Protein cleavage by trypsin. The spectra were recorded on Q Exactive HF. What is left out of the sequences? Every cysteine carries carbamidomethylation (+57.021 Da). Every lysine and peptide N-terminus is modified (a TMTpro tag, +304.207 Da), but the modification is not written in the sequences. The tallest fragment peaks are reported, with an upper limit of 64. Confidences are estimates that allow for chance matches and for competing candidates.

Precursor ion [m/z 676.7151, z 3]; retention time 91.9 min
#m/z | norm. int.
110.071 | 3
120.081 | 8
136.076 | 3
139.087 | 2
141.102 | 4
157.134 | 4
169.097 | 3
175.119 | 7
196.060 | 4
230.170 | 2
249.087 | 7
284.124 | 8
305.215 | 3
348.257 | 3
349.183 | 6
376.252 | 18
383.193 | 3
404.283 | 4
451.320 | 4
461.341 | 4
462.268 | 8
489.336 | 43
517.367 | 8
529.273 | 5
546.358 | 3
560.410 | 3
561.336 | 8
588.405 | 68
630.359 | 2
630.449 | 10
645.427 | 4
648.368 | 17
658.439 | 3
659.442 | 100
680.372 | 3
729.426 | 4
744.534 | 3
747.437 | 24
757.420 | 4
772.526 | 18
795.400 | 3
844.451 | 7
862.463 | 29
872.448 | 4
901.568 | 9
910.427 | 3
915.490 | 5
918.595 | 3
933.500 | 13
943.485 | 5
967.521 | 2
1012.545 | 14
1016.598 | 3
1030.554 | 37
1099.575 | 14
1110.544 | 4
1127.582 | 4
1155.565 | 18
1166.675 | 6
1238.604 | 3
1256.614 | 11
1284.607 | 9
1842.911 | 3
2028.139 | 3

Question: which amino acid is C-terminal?
R (arginine).

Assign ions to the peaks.
y1 = 175.119 | y3 = 349.183 | y4 = 462.268 | y5 = 561.336 | y6 = 648.368 | y7 = 747.437 | y8 = 862.463 | y9 = 933.500 | y10 = 1030.554 | y12 = 1256.614 | b1 = 376.252 | b2 = 489.336 | b3 = 588.405 | b4 = 659.442 | b5 = 772.526 | b6 = 901.568 | b9 = 1166.675 | y6-H2O = 630.359 | y7-H2O = 729.426 | y8-H2O = 844.451 | y9-H2O = 915.490 | y10-H2O = 1012.545 | y11-NH3 = 1110.544 | y12-H2O = 1238.604 | a1 = 348.257 | a2 = 461.341 | a3 = 560.410 | a5 = 744.534 | precursor = 2028.139 | int(PA-CO) = 141.102 | int(PA) = 169.097 | int(PAD) = 284.124 | int(PADV) = 383.193 | intact tag = 305.215

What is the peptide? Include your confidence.
AIVAIEN(-nh3)PADVSVISSR
Chance of being right: 90%